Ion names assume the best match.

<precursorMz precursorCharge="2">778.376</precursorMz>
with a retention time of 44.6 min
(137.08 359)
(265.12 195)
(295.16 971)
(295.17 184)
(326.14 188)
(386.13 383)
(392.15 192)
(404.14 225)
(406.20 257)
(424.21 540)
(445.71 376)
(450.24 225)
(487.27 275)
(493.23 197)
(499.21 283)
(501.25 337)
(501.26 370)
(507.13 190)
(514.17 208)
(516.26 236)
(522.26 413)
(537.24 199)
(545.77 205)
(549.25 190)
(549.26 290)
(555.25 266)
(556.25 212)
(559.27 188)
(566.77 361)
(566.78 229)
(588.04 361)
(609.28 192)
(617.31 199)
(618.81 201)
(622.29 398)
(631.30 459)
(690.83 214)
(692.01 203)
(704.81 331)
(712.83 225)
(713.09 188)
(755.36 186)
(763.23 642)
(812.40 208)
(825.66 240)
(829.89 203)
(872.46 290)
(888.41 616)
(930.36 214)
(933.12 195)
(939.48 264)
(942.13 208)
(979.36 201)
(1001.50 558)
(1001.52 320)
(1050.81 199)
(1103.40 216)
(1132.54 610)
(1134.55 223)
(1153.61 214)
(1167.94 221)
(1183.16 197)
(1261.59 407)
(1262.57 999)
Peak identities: y2 = 295.16, b4-H2O = 386.13, b4 = 404.14, y3-H2O = 406.20, y3 = 424.21, b5-H2O = 499.21, b9++ = 501.25, y4-H2O = 537.24, y4 = 555.25, b10++ = 566.77, b11-H2O++ = 622.29, b11++ = 631.30, b12++ = 712.83, b8 = 888.41, b9 = 1001.50, b10 = 1132.54, b11 = 1261.59
Match: DSNSLTRNIMEYL
Estimated probability: 99%
Mods: none
Molecular formula: C65H106N18O24S
Theoretical neutral mass: 1554.7348 Da
Explained intensity: 37%
Backbone bonds with an ion: 6 of 12
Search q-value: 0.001
Protein match: Fibrinogen alpha chain (Fga, E9PV24)
Residues: 102-114
Species: Mus musculus
Measured neutral mass: 1554.737 Da

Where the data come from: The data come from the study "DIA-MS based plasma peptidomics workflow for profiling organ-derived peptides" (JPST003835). Material from Mus musculus was analysed. Experimental condition: material: plasma; extract: endogenous peptide extract. Enzyme: none (no digestion step). The mass spectrometer used for acquisition was timsTOF HT.